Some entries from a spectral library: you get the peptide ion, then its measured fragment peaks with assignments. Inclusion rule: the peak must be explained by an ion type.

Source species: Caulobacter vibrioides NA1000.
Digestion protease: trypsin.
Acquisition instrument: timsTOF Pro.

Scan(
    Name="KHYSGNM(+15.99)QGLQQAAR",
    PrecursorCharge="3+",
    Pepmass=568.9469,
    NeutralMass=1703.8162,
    MZ=np.array([317.191,417.680,429.225,445.250,501.710,526.248,556.290,558.249,566.765,573.309,622.277,686.401,687.324,743.413,834.348,871.474,1019.441]),
    ab=np.array([80,173,177,346,62,66,182,59,124,999,242,292,191,584,98,163,365]),
    annotation=["y3","b7^2","b3","y4","b9-17^2","y14^3","y5-17","b10-17^2","b10^2","y5","b11-17^2","y6","b6","y7","b7","y8","b9"]
)
Match confidence: 99%

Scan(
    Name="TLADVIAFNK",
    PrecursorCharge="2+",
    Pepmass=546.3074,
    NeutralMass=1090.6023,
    MZ=np.array([328.185,408.223,592.342,691.412,806.445,877.476]),
    ab=np.array([110,333,377,264,203,999]),
    annotation=["int. DVI","y3","y5","y6","y7","y8"]
)
Match confidence: 99%